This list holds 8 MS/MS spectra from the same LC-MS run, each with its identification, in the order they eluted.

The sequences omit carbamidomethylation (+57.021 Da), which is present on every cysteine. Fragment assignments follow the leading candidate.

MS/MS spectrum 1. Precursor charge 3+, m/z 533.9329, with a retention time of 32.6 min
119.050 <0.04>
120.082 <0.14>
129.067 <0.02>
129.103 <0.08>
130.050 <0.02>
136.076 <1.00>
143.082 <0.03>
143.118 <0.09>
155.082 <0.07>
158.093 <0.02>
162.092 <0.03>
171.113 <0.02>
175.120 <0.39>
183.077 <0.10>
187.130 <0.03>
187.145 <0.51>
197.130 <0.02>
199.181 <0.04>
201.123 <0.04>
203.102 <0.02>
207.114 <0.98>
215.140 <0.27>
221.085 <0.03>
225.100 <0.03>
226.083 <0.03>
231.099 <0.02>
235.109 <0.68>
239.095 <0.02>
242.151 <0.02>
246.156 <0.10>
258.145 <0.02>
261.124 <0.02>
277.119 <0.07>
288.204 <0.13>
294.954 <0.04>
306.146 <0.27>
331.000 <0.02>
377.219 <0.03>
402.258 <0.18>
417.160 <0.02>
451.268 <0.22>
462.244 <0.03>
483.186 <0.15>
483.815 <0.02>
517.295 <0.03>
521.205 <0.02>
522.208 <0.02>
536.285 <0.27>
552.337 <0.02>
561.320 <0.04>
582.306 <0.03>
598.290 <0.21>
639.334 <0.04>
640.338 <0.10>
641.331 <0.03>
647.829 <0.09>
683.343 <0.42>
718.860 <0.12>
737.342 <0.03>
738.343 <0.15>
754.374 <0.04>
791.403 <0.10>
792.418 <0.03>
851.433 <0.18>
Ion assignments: 175.120 (y(1)); 402.258 (y(3)); 598.290 (y(10)^2); 647.829 (y(11)^2); 683.343 (y(12)^2); 718.860 (y(13)^2); 235.109 (b(2)); 306.146 (b(3)); 158.093 (y(1)-NH3); 207.114 (a(2)); 143.082 (int. AA); 143.118 (int. AV-CO); 171.113 (int. AV); 201.123 (int. VT); 203.102 (int. TQ[Deamidated]-CO); 231.099 (int. TQ[Deamidated]); 242.151 (int. AAV); 277.119 (int. Q[Deamidated]F); 417.160 (int. EATD); 120.082 (Imm-F); 136.076 (Imm-Y)
Candidates, best first:
1) YAAVTQ[Deamidated]FEATDARR - 0.90

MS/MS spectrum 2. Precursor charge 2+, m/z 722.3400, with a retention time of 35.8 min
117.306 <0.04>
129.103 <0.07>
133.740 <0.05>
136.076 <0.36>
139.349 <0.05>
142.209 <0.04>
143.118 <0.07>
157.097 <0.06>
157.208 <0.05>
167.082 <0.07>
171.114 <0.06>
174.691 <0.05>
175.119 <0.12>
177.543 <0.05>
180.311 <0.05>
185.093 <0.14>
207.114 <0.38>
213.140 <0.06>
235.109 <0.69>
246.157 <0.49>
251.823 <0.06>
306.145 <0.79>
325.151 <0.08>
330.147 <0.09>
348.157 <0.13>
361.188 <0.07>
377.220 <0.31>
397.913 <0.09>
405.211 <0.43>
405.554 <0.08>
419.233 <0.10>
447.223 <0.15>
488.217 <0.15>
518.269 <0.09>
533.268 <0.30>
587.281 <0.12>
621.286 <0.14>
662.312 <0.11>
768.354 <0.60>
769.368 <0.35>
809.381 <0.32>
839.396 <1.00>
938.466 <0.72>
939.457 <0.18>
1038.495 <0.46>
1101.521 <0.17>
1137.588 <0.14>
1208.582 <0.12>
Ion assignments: 175.119 (y(1)); 246.157 (y(2)); 533.268 (y(5)); 662.312 (y(6)); 809.381 (y(7)); 1038.495 (y(9)); 1208.582 (y(11)); 235.109 (b(2)); 306.145 (b(3)); 405.211 (b(4)); 207.114 (a(2)); 377.220 (a(4)); 143.118 (int. AV-CO); 171.114 (int. AV); 330.147 (int. FEA-H2O); 348.157 (int. FEA); 136.076 (Imm-Y)
Candidates, best first:
1) YAAVTQFEATDAR selected as M+1 - 0.85

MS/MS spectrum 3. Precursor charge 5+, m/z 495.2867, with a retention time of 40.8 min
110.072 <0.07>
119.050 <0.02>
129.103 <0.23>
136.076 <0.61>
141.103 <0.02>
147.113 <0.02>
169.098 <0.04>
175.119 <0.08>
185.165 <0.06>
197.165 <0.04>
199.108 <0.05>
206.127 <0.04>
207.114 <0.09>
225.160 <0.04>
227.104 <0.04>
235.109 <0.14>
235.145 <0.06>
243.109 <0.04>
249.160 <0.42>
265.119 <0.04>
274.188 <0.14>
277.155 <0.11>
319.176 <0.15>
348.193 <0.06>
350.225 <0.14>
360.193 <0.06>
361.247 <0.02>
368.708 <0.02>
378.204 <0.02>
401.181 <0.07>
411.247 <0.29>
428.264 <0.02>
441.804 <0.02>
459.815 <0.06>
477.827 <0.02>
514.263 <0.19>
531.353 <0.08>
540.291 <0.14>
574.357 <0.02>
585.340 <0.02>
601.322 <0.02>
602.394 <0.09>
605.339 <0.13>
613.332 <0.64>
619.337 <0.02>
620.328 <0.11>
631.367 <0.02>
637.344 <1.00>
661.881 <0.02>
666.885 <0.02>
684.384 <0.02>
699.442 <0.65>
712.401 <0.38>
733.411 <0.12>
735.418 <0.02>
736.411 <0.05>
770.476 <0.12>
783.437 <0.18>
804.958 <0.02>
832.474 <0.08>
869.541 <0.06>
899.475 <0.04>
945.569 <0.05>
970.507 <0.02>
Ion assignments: 175.119 (y(1)); 274.188 (y(2)); 411.247 (y(3)); 206.127 (y(3)^2); 540.291 (y(4)); 637.344 (y(5)); 319.176 (y(5)^2); 736.411 (y(6)); 368.708 (y(6)^2); 899.475 (y(7)); 970.507 (y(8)); 574.357 (b(9)^2); 619.337 (y(5)-H2O); 360.193 (y(6)-NH3^2); 225.160 (b(2)-NH3); 348.193 (int. IAY); 110.072 (Imm-H); 136.076 (Imm-Y)
Candidates, best first:
1) KLVTLRLWHNQIAYVPEHVR - 0.90
Protein: Volume-regulated anion channel subunit LRRC8E (LRRC8E, Q6NSJ5); Species: Homo sapiens

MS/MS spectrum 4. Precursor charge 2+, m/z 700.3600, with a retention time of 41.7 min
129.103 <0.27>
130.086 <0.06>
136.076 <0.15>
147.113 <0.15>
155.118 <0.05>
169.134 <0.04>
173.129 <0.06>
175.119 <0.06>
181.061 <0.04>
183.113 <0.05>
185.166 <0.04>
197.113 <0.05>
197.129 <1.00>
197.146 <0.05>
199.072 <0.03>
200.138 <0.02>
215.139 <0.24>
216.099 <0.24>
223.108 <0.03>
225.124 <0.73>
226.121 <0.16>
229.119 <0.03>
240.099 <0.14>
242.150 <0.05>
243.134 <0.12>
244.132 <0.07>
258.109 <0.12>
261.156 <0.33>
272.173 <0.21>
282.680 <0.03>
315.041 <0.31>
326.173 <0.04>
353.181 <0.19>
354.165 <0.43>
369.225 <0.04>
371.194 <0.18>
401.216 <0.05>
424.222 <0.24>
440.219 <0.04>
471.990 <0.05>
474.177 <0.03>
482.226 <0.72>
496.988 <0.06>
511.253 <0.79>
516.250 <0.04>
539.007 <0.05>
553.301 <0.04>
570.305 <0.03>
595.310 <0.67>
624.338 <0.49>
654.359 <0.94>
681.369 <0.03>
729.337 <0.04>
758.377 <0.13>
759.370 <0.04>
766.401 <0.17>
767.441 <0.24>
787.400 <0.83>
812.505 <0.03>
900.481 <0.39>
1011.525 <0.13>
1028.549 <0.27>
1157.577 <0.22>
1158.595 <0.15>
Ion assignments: 147.113 (y(1)); 261.156 (y(2)); 424.222 (y(3)); 511.253 (y(4)); 624.338 (y(5)); 787.400 (y(6)); 900.481 (y(7)); 1028.549 (y(8)); 1157.577 (y(9)); 243.134 (b(2)); 129.103 (y(1)-H2O); 130.086 (y(1)-NH3); 244.132 (y(2)-NH3); 1011.525 (y(8)-NH3); 225.124 (b(2)-H2O); 354.165 (b(3)-H2O); 482.226 (b(4)-H2O); 595.310 (b(5)-H2O); 758.377 (b(6)-H2O); 759.370 (b(6)-NH3); 215.139 (a(2)); 240.099 (int. EQ-H2O); 242.150 (int. QL); 258.109 (int. EQ); 353.181 (int. LEQ-H2O); 371.194 (int. LEQ); 136.076 (Imm-Y)
Candidates, best first:
1) [Acetyl]-SLEQLYLSYNK - 0.99
Protein: Volume-regulated anion channel subunit LRRC8E (LRRC8E, Q6NSJ5); Species: Homo sapiens

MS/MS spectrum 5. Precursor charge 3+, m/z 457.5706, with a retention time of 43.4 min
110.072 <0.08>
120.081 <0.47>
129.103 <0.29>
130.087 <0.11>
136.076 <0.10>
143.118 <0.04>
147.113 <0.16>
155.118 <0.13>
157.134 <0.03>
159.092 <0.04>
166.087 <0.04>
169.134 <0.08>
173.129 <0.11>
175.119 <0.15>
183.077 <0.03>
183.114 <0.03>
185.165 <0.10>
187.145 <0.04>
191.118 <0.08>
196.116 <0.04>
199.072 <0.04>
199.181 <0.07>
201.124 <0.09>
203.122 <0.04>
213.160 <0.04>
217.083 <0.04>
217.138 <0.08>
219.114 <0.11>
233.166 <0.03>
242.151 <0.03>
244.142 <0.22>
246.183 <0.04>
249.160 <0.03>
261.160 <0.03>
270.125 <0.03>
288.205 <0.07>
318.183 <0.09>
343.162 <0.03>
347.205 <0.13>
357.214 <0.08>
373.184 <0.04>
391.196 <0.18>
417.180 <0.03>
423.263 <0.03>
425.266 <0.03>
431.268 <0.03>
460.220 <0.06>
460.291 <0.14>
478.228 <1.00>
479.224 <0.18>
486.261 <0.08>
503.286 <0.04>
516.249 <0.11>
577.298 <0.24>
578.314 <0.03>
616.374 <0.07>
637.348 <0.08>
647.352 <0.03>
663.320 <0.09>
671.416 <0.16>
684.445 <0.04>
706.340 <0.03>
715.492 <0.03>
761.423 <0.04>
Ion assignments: 175.119 (y(1)); 391.196 (y(3)); 478.228 (y(4)); 577.298 (y(5)); 706.340 (y(6)); 219.114 (b(2)); 318.183 (b(3)); 244.142 (y(2)-H2O); 373.184 (y(3)-H2O); 460.220 (y(4)-H2O); 647.352 (b(6)-H2O); 191.118 (a(2)); 173.129 (int. LS-CO); 183.114 (int. LS-H2O); 199.072 (int. SE-H2O); 201.124 (int. LS); 217.083 (int. SE); 233.166 (int. FL-CO); 261.160 (int. FL); 431.268 (int. AVFL); 120.081 (Imm-F)
Candidates, best first:
1) FAVFLSEVSESR - 0.90

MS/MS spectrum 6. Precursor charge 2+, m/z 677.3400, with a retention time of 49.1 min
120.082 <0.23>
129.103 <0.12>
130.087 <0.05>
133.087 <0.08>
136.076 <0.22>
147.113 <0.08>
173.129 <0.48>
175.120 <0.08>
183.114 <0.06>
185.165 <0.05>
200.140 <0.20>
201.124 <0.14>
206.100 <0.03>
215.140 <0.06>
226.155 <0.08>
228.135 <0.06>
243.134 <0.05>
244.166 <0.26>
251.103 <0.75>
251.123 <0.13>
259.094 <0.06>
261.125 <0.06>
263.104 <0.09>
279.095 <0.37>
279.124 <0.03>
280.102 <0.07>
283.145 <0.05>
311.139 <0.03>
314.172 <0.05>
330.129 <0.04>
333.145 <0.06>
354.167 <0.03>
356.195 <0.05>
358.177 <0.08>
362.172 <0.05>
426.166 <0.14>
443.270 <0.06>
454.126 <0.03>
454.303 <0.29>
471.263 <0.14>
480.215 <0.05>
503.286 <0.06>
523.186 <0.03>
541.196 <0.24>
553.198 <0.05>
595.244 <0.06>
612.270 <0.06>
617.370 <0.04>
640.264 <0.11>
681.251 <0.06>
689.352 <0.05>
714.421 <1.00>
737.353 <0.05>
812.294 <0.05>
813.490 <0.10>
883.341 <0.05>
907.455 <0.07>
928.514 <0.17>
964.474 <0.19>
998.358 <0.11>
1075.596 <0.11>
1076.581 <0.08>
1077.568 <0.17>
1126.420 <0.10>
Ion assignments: 147.113 (y(1)); 244.166 (y(2)); 454.303 (y(4)); 617.370 (y(5)); 714.421 (y(6)); 813.490 (y(7)); 928.514 (y(8)); 1075.596 (y(9)); 279.095 (b(2)); 426.166 (b(3)); 541.196 (b(4)); 640.264 (b(5)); 129.103 (y(1)-H2O); 130.087 (y(1)-NH3); 226.155 (y(2)-H2O); 523.186 (b(4)-H2O); 251.103 (a(2)); 612.270 (a(5)); 261.125 (int. PY); 263.104 (int. FN[Deamidated]); 283.145 (int. YF-CO); 311.139 (int. YF); 358.177 (int. PYP); 362.172 (int. FN[Deamidated]V); 471.263 (int. PYPL); 120.082 (Imm-F); 136.076 (Imm-Y)
Candidates, best first:
1) DYFN[Deamidated]VPYPLPK - 0.99

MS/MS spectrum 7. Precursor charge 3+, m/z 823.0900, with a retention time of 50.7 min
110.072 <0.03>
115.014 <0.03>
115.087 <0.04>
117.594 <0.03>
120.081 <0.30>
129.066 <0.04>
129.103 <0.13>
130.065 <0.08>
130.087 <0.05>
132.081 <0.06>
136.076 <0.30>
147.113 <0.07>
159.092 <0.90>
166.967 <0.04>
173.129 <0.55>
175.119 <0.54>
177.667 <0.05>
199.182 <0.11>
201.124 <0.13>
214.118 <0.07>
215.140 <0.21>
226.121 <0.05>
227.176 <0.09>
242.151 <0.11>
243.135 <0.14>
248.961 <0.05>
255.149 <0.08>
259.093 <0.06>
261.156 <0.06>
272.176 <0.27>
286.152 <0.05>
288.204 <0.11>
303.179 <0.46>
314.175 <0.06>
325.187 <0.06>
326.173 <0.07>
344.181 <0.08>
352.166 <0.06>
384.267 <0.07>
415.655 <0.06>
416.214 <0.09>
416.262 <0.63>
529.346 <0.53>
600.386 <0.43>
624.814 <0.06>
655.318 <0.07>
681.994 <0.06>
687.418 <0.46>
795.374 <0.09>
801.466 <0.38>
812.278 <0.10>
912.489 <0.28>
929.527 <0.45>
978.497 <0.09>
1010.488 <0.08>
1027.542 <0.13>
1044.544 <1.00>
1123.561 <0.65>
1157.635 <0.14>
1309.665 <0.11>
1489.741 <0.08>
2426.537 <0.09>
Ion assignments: 175.119 (y(1)); 303.179 (y(2)); 416.262 (y(3)); 529.346 (y(4)); 600.386 (y(5)); 687.418 (y(6)); 801.466 (y(7)); 929.527 (y(8)); 1044.544 (y(9)); 1157.635 (y(10)); 227.176 (b(2)); 795.374 (b(7)); 1123.561 (b(10)); 655.318 (b(11)^2); 286.152 (y(2)-NH3); 912.489 (y(8)-NH3); 199.182 (a(2)); 173.129 (int. SL-CO); 201.124 (int. SL); 242.151 (int. LQ); 110.072 (Imm-H); 159.092 (Imm-W)
Candidates, best first:
1) ILNAHMDSLQWIDQNSALLQR selected as M+1 - 0.90
Protein: Nuclear pore glycoprotein p62 (NUP62, P37198); Species: Homo sapiens

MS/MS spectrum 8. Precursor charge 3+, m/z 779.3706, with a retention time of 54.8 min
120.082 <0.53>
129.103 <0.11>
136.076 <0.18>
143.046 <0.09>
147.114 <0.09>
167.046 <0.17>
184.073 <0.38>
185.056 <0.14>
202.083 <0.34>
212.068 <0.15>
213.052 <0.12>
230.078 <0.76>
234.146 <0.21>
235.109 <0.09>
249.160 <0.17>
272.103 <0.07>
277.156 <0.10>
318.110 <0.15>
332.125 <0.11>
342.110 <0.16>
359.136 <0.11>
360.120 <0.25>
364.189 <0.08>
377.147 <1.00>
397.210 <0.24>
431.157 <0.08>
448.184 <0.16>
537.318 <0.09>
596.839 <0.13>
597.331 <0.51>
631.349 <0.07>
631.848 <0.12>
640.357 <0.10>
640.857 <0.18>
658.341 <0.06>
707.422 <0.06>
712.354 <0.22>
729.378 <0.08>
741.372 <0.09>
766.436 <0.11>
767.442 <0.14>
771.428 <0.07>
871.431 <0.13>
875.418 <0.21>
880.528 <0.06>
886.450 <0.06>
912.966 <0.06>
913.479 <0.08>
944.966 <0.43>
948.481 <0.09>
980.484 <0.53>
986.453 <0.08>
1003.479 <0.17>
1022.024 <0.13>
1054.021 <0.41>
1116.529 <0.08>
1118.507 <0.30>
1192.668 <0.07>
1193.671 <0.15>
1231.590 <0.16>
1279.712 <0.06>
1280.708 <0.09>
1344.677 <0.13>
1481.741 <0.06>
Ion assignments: 147.114 (y(1)); 234.146 (y(2)); 397.210 (y(3)); 597.331 (y(5)); 712.354 (y(6)); 875.418 (y(7)); 1003.479 (y(8)); 1118.507 (y(9)); 1231.590 (y(10)); 1344.677 (y(11)); 1481.741 (y(12)); 741.372 (y(12)^2); 871.431 (y(14)^2); 944.966 (y(15)^2); 980.484 (y(16)^2); 1054.021 (y(17)^2); 230.078 (b(2)); 377.147 (b(3)); 448.184 (b(4)); 129.103 (y(1)-H2O); 986.453 (y(8)-NH3); 912.966 (y(15)-CH4SO^2); 948.481 (y(16)-CH4SO^2); 1022.024 (y(17)-CH4SO^2); 212.068 (b(2)-H2O); 213.052 (b(2)-NH3); 359.136 (b(3)-H2O); 360.120 (b(3)-NH3); 431.157 (b(4)-NH3); 202.083 (a(2)); 249.160 (int. LY-CO); 277.156 (int. LY); 364.189 (int. SLY); 120.082 (Imm-F); 136.076 (Imm-Y)
Candidates, best first:
1) NDFAFM[Oxidation]LHLIDQYDSLYSK - 0.99
Protein: Volume-regulated anion channel subunit LRRC8E (LRRC8E, Q6NSJ5); Species: Homo sapiens

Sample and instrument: Organism: Homo sapiens. Proteolysis: trypsin. The fragmentation method was HCD.